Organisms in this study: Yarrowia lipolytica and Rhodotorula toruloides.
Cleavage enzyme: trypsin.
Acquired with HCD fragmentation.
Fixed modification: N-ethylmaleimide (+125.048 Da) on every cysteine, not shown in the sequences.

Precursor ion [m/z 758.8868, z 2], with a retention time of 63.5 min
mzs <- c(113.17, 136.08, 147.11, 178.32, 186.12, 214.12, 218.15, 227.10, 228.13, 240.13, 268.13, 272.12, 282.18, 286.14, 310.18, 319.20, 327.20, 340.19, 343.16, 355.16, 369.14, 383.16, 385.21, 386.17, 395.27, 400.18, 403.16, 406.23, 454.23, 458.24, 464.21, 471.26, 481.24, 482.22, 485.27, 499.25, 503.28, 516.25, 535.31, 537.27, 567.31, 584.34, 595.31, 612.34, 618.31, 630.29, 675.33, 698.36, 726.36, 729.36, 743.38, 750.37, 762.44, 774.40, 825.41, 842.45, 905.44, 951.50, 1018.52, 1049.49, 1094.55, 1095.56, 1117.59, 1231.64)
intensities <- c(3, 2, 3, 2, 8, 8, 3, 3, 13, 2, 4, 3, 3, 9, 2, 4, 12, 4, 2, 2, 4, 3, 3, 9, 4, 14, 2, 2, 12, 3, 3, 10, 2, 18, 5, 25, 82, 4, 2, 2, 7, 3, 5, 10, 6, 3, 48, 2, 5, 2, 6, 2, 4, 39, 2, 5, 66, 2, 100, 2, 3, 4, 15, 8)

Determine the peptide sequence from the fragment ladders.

The neutral mass is 1515.759 Da for the 2+ precursor at m/z 758.8868.

y ladder as read from the C-terminus, with water plus a proton (19.018) as the base:
y1 147.11: +128.09 = K
y2 218.15: +71.04 = A
y3 319.20: +101.05 = T
y4 406.23: +87.03 = S
y5 503.28: +97.05 = P
y6 618.31: +115.03 = D
y7 675.33: +57.02 = G
y8 774.40: +99.07 = V
y9 905.44: +131.04 = M
y10 1018.52: +113.08 = L/I
y11 1117.59: +99.07 = V
y12 1231.64: +114.05 = N
From the final y ion to the full peptide (MH+): 285.13 = a mass that would fit E + R

b ladder, starting at 1.007 for a proton, read from the N-terminus:
b ion 286.14: +285.13 = a mass that would fit E + R, or V + W
b ion 400.18: +114.04 = N
b ion 499.25: +99.07 = V
b ion 612.34: +113.09 = L/I
b ion 743.38: +131.04 = M
b ion 842.45: +99.07 = V

These steps get as far as {285.13}NVLMVGDPSTAK, leaving the gaps open. L stands for leucine or isoleucine, which have the same mass.

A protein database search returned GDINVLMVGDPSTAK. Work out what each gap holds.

285.13: GDI, 285.132 by calculation
Total: 1515.760 Da calculated, 1515.759 Da from the precursor.

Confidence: 99%
Annotated peaks:
  147.11 y1
  186.12 int NV-CO
  214.12 int NV
  218.15 y2
  228.13 int IN
  268.13 b3-H2O
  272.12 int VGD
  286.14 b3
  319.20 y3
  327.20 int INV
  343.16 int DIN
  383.16 b4-NH3
  400.18 b4
  403.16 int MVGD
  406.23 y4
  458.24 int NVLM
  471.26 a5
  481.24 b5-H2O
  482.22 b5-NH3
  485.27 y5-H2O
  499.25 b5
  503.28 y5
  584.34 a6
  595.31 b6-NH3
  612.34 b6
  618.31 y6
  675.33 y7
  743.38 b7
  750.37 p-NH3++
  774.40 y8
  825.41 b8-NH3
  842.45 b8
  905.44 y9
  1018.52 y10
  1117.59 y11
  1231.64 y12